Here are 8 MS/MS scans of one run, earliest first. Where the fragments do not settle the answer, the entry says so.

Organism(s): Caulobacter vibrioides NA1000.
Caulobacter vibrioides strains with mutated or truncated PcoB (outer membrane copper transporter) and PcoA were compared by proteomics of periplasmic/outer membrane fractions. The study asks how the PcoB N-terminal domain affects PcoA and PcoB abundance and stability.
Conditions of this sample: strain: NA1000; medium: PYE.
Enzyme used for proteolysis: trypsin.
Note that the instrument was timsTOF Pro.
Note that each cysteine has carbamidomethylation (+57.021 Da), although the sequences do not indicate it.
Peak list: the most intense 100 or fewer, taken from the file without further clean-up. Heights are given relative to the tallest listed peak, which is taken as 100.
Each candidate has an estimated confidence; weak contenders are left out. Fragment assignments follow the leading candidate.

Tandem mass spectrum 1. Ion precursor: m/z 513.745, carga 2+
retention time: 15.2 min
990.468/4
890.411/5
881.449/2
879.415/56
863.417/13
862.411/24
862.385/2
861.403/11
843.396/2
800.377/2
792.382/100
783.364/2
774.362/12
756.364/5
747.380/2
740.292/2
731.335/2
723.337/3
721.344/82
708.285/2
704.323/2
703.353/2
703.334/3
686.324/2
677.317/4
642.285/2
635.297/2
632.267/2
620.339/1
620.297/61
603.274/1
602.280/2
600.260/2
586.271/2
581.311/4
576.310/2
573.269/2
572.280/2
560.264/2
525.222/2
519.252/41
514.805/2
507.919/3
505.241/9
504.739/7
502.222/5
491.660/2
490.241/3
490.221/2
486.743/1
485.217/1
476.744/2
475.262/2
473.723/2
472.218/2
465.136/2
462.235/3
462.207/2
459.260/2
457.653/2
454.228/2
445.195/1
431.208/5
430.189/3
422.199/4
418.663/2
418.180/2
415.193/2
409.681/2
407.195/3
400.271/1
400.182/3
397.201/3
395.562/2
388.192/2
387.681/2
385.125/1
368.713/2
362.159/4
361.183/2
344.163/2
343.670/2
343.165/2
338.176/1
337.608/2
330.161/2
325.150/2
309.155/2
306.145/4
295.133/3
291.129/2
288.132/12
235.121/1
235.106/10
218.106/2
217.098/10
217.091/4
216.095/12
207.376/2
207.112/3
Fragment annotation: y4+ = 519.252, y5+ +T = 620.297, y6+ +T = 721.344, y6++ = 361.183, y7+ +A = 792.382, y8+ +S = 879.415, b2+ +FS = 235.106, b3+ +A = 306.145, b4+ +T = 407.195, b7+ +TSQ = 723.337, y3-NH3+ = 415.193, y4-NH3+ = 502.222, y5-H2O+ = 602.280, y5-NH3+ = 603.274, y6-H2O+ = 703.334, y6-NH3+ = 704.323, y7-H2O+ = 774.362, y8-H2O+ = 861.403, y8-NH3+ = 862.385, y8-H2O++ = 431.208, b3-H2O+ = 288.132, b5-H2O+ = 490.221, a2+ = 207.112, precursor-H2O++ = 504.739, precursor-NH3++ = 505.241
Match: FSATTSQQ[Deamidated]R (85%); or FSATTSQ[Deamidated]QR (15%)
Same sequence; the site is what is uncertain.
Formula: C42H67N13O17 | Theoretical neutral mass: 1025.4778 Da | Matched intensity: 67% | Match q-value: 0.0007 | Measured neutral mass: 1025.475 Da

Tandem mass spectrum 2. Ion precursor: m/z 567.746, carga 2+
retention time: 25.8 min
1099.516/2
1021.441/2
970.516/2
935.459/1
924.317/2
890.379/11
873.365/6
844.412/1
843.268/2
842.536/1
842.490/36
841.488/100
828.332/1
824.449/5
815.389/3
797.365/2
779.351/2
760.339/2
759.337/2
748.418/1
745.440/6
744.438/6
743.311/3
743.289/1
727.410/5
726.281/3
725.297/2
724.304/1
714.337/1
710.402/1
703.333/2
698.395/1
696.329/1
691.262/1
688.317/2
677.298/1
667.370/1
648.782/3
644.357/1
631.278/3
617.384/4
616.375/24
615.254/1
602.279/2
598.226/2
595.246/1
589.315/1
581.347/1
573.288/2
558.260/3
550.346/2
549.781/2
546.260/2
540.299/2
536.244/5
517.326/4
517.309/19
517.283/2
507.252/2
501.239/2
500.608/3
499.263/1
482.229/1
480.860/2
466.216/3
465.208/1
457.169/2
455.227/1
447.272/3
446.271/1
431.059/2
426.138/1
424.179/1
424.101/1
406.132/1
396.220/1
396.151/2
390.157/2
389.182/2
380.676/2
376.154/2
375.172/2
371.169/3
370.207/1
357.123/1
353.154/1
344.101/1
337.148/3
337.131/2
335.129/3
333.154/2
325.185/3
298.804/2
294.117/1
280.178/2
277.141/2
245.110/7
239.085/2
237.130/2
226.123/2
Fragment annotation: none made
Match: not identified
Measured neutral mass: 1133.477 Da

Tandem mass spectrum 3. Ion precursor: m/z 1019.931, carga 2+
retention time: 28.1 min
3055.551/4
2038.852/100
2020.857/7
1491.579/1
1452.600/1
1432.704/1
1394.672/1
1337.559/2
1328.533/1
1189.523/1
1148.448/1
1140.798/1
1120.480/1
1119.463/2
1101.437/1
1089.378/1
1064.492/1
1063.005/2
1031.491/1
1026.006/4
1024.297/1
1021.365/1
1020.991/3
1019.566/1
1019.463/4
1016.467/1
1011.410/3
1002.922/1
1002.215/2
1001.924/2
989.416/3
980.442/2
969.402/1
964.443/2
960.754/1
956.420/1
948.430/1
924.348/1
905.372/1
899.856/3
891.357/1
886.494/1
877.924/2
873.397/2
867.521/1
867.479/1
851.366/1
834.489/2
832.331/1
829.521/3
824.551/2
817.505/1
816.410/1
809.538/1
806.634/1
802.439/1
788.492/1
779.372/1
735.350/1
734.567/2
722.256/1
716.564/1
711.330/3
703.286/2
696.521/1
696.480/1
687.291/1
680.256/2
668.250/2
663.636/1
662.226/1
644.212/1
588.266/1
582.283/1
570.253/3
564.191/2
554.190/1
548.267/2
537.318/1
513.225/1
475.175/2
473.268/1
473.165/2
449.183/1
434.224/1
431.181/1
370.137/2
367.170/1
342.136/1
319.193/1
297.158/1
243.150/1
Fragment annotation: y3+ +TAK = 319.193, y4+ +D = 434.224, y5+ +N = 548.267, y6+ +Y = 711.330, y8+ +DY = 989.416, b6+ = 588.266, b7+ +D = 703.286, b12+ = 1328.533, b13+ +Y = 1491.579, y9-NH3+ = 1101.437, b6-H2O+ = 570.253, b11-NH3+ = 1148.448, precursor-NH3++ = 1011.410, precursor+ = 2038.852
Match: LQSDGSDFAEDYYNDTAK (90%)
Formula: C87H123N21O36 | Theoretical neutral mass: 2037.8440 Da | Matched intensity: 52% | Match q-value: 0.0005 | Measured neutral mass: 2037.847 Da

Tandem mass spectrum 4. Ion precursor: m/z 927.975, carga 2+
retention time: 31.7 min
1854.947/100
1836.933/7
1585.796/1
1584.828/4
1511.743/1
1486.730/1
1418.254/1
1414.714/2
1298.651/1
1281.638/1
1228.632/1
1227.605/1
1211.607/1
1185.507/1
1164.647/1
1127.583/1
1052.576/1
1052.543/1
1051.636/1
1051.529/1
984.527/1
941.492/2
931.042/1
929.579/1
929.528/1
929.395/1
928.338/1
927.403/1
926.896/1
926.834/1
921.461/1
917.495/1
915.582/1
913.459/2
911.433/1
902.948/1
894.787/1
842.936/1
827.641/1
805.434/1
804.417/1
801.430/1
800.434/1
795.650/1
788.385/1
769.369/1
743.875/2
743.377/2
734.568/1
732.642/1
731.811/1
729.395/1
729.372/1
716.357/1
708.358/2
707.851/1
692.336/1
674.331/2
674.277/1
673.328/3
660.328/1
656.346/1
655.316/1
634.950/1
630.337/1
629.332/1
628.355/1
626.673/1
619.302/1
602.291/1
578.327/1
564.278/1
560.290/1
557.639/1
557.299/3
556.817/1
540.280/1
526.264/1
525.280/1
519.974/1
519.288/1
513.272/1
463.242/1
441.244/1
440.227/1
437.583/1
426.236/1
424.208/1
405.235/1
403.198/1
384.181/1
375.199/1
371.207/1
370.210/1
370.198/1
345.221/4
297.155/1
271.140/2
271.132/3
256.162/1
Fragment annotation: y3+ +LGR = 345.221, y5+ +PD = 557.299, y7+ +TA = 729.395, y8+ +A = 800.434, y10+ +HN = 1051.529, y10++ = 526.264, y13+ +SYI = 1414.714, y13++ = 707.851, y14++ +A = 743.377, y15+ +V = 1584.828, b3+ +NGV = 271.140, b4+ +V = 370.210, b5+ +A = 441.244, b8+ +SYI = 804.417, b9+ +H = 941.492, b12+ +NAT = 1227.605, b13+ +A = 1298.651, y5-NH3+ = 540.280, b7-H2O+ = 673.328, b13-NH3+ = 1281.638, precursor+ = 1854.947, b7-H2O+ M+1 = 674.331, y14++ M+1 = 743.875
Match: NGVVASYIHNATAPDLGR (90%)
Formula: C80H127N25O26 | Theoretical neutral mass: 1853.9384 Da | Matched intensity: 70% | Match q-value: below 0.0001 | Measured neutral mass: 1853.935 Da

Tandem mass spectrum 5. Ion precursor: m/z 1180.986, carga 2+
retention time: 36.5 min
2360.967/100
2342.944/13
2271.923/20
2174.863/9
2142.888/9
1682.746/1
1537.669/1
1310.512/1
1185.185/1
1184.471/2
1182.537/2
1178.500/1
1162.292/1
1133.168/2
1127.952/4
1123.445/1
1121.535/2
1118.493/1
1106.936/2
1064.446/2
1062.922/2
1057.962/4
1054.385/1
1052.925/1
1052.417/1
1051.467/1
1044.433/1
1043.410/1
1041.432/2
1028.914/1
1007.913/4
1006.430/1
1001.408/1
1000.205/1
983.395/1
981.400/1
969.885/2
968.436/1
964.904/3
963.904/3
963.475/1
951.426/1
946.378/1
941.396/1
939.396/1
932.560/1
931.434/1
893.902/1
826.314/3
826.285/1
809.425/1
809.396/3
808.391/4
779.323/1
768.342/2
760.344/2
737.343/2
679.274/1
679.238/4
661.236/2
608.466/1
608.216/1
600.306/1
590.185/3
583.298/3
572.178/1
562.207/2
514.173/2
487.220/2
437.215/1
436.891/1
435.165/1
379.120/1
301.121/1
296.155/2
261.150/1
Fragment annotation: y4+ = 435.165, y6+ +ED = 679.238, y7+ +F = 826.314, y8+ +L = 939.396, y19++ = 1052.417, y20+ +A = 2174.863, b5+ = 487.220, b6+ +L = 600.306, b7+ +H = 737.343, b8+ +A = 808.391, b15++ = 768.342, b16+ +F = 1682.746, b18++ +ED = 963.904, b20+ +SE = 2142.888, b21+ +E = 2271.923, y6-H2O+ = 661.236, y19-H2O++ = 1043.410, b20-H2O++ = 1062.922, b21-NH3++ = 1127.952, precursor+ = 2360.967, int DLHA = 437.215, b8+ M+1 = 809.396, y19++ M+1 = 1052.925
Match: SVANDLHAPGDDDDLFEDSEEA (90%)
Formula: C97H141N25O44 | Theoretical neutral mass: 2359.9564 Da | Matched intensity: 67% | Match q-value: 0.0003 | Measured neutral mass: 2359.957 Da

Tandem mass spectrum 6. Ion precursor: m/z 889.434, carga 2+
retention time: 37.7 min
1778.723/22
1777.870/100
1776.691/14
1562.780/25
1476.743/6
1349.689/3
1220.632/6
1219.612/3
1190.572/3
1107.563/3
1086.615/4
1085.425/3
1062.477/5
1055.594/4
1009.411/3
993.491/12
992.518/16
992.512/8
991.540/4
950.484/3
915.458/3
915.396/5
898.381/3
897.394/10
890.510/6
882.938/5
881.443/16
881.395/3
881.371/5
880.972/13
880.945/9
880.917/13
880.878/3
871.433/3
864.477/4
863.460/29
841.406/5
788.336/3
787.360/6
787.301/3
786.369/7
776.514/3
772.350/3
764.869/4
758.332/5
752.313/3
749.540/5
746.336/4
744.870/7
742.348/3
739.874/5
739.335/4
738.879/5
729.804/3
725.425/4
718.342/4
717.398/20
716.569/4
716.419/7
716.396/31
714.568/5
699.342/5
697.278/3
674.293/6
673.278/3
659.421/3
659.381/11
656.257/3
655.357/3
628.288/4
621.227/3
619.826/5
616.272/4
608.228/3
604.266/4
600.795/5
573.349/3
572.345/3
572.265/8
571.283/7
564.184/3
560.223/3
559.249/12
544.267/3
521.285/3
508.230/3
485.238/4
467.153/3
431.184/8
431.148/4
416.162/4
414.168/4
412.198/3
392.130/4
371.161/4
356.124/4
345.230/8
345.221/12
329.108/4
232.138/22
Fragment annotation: y2+ +GR = 232.138, y3+ +I = 345.221, y5+ +LN = 572.345, y6+ +S = 659.381, y7+ +G = 716.396, y8+ +F = 863.460, y9+ +Q[Deamidated] = 992.518, y11+ +NI = 1219.612, y14+ +SQQ = 1562.780, b4+ = 431.184, b5+ +Q = 559.249, b6+ +N = 673.278, b7+ +I = 786.369, b8+ +Q[Deamidated] = 915.396, b9+ +F = 1062.477, b6-NH3+ = 656.257, b8-H2O+ = 897.394, b8-NH3+ = 898.381, precursor-NH3++ = 880.917, precursor+ = 1777.870, int QQN = 371.161, y7+ M+1 = 717.398
Match: SQSQQNIQ[Deamidated]FGSLNIGR (90%)
Formula: C74H120N24O27 | Theoretical neutral mass: 1776.8755 Da | Matched intensity: 47% | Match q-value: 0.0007 | Measured neutral mass: 1776.853 Da

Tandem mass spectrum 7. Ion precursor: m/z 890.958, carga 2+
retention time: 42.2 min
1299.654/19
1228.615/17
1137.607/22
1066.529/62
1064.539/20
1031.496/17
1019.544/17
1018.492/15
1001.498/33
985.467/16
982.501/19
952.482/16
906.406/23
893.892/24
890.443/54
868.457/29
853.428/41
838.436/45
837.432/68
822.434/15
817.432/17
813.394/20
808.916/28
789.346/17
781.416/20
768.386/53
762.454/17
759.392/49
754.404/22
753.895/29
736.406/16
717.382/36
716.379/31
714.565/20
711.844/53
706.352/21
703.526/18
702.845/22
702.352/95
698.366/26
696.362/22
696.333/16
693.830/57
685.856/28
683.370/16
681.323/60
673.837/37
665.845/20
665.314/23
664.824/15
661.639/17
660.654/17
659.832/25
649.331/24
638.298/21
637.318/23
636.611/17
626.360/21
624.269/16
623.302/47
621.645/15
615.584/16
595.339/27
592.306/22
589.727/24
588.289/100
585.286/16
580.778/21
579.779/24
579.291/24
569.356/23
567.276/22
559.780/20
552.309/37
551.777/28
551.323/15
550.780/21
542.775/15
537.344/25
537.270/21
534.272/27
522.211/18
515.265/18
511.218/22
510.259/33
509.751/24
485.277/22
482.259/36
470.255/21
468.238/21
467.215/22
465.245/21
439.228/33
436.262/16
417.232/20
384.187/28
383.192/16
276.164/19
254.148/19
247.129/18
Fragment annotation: y2+ +VE = 247.129, y4+ +GL = 417.232, y7+ +PTT = 716.379, y10+ +GNN = 1001.498, y12+ +NL = 1228.615, y13+ +A = 1299.654, b4+ = 383.192, b5+ +V = 482.259, b9+ = 837.432, y7-H2O+ = 698.366, y8-NH3+ = 813.394, b7-H2O+ = 649.331, b9+ M+1 = 838.436
Match: EVPGVANLGNNPTTGLVE (80%); or something else (20%)
Measured neutral mass: 1779.901 Da

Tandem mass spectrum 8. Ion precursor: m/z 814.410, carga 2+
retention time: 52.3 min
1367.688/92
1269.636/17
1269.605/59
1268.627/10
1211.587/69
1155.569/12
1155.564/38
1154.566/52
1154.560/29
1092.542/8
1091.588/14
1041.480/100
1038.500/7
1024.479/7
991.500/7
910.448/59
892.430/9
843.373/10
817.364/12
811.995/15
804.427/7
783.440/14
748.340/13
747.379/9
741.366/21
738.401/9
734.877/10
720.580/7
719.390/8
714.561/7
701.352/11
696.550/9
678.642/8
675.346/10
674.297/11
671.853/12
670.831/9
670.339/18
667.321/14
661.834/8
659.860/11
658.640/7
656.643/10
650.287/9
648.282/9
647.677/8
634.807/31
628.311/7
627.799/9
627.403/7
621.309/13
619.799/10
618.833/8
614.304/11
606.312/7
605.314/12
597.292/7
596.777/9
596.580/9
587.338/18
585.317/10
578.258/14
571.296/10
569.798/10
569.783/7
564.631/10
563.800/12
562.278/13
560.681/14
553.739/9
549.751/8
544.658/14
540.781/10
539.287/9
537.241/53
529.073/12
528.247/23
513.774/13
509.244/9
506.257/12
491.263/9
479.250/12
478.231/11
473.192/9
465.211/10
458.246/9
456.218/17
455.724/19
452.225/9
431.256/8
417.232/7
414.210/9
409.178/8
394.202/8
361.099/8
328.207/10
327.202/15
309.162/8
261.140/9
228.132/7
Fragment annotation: y2+ +IE = 261.140, y4+ +GV = 417.232, y6+ +LG = 587.338, y10+ = 1091.588, b4+ = 409.178, b6+ +GA = 537.241, b8+ +PL = 747.379, b9+ +Y = 910.448, b9++ = 455.724, b10+ +M = 1041.480, b11+ +L = 1154.566, b12+ +G = 1211.587, b13++ +G = 634.807, b14+ +V = 1367.688, b9-H2O+ = 892.430, b12-H2O++ = 597.292, a6+ = 509.244, int LGG = 228.132, int LGGV = 327.202, b11+ M+1 = 1155.564, b11+ M+1 = 1155.569
Match: EAHAGAPLYMLGGVIE (98%)
Formula: C73H114N18O22S | Theoretical neutral mass: 1626.8076 Da | Matched intensity: 42% | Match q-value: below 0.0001 | Measured neutral mass: 1626.805 Da